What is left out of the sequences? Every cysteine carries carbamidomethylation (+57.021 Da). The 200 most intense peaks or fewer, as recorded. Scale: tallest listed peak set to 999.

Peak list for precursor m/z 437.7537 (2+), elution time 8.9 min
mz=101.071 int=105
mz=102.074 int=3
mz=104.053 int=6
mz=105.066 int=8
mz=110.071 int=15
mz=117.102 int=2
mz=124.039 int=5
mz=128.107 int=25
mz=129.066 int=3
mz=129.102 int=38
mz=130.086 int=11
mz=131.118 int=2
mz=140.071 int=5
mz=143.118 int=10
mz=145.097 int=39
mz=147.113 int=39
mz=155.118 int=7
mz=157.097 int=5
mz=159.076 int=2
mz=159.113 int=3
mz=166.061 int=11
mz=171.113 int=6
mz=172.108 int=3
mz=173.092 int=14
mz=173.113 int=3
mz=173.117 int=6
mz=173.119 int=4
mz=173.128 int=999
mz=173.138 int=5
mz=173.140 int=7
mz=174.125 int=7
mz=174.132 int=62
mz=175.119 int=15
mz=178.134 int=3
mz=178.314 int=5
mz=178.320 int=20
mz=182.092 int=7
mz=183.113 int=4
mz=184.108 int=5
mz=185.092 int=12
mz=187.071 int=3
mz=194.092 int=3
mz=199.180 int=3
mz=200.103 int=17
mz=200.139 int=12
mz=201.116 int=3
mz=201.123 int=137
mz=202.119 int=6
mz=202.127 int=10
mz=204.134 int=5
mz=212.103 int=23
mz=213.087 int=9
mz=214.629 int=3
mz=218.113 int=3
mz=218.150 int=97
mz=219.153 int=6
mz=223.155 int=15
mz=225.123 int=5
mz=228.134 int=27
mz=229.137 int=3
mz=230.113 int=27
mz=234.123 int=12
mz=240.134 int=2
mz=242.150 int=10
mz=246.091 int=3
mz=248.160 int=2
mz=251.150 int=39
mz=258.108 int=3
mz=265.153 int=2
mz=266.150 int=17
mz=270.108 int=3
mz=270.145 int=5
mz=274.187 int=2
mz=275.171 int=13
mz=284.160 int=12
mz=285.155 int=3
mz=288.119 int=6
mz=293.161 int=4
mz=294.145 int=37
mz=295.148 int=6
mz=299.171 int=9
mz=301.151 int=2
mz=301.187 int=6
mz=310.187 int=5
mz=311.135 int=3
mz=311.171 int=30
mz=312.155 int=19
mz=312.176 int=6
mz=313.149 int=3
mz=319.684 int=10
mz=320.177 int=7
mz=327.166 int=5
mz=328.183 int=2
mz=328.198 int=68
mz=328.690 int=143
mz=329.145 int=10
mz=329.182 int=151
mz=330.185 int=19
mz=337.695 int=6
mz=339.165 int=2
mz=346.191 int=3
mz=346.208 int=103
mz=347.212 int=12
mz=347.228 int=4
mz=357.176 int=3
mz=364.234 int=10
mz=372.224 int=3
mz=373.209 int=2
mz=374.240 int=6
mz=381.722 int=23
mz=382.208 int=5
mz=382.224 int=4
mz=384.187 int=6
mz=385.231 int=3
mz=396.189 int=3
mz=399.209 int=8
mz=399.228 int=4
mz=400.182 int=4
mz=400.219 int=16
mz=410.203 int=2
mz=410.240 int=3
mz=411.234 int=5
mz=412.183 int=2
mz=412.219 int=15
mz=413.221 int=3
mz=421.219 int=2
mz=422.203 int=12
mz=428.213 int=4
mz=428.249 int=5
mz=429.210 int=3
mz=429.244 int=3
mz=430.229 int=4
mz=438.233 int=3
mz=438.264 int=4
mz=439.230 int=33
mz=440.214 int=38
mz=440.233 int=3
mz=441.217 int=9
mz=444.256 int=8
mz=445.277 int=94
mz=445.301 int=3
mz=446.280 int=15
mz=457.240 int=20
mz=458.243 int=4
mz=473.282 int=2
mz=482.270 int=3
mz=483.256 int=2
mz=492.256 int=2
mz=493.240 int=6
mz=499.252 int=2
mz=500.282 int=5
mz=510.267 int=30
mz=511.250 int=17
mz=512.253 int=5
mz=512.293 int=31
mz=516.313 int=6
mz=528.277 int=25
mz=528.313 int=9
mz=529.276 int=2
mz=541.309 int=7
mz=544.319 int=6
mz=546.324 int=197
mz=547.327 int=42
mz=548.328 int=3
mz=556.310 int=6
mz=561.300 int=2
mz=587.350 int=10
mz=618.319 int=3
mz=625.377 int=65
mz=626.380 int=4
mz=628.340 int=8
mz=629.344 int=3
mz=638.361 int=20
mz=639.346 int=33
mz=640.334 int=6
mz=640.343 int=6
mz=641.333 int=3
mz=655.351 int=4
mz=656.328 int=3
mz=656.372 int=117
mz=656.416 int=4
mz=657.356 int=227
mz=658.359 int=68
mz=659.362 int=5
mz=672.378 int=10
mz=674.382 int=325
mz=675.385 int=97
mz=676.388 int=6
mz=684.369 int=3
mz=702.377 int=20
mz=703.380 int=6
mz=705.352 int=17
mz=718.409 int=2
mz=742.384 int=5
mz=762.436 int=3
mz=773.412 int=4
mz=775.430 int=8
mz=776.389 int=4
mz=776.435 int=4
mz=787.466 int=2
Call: SIQTVQAK
Match confidence: secure
Elemental formula: C37H67N11O13; Theoretical neutral mass: 873.4920 Da; Mass error: +1.0 ppm; Intensity explained: 75%; Bonds covered: 7 of 7; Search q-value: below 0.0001; Precursor neutral mass: 873.493 Da; Order not fixed by the main ion series: none
Assignments: 147.113 y1, 218.150 y2, 346.208 y3, 445.277 y4, 546.324 y5, 674.382 y6, 337.695 y6^2, 787.466 y7, 201.123 b2, 329.182 b3, 430.229 b4, 657.356 b6, 129.102 y1-H2O, 130.086 y1-NH3, 200.139 y2-H2O, 328.198 y3-H2O, 428.249 y4-NH3, 214.629 y4-NH3^2, 528.313 y5-H2O, 265.153 y5-NH3^2, 656.372 y6-H2O, 328.690 y6-H2O^2, 385.231 y7-H2O^2, 183.113 b2-H2O, 311.171 b3-H2O, 312.155 b3-NH3, 412.219 b4-H2O, 639.346 b6-H2O, 640.334 b6-NH3, 173.128 a2, 301.187 a3, 429.244 prec-NH3^2, 172.108 int QA-CO, 200.103 int QA, 202.119 int QT-CO, 212.103 int QT-H2O, 228.134 int VQ, 230.113 int QT, 242.150 int IQ, 299.171 int VQA, 400.219 int TVQA, 457.240 int QTVQ, 101.071 Q immonium, 102.074 Q immonium isotope, 202.127 b2 isotope, 219.153 y2 isotope, 229.137 int VQ isotope, 312.176 b3-H2O isotope, 330.185 b3 isotope, 347.212 y3 isotope, 413.221 b4-H2O isotope, 446.280 y4 isotope, 458.243 int QTVQ isotope, 547.327 y5 isotope, 548.328 y5 2nd isotope, 640.343 b6-H2O isotope, 641.333 b6-NH3 isotope, 658.359 b6 isotope, 659.362 b6 2nd isotope, 675.385 y6 isotope, 676.388 y6 2nd isotope

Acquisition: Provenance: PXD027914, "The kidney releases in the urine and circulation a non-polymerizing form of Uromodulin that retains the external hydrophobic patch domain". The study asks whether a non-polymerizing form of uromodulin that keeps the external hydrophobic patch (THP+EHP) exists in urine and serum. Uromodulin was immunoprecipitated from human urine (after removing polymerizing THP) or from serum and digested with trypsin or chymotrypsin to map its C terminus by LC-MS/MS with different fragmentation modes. Experimental condition: organism: Homo sapiens; method: Orbitrap Fusion Lumos, trypsin digest, EThcD. Digestion enzyme: trypsin. How were the ions fragmented? By HCD.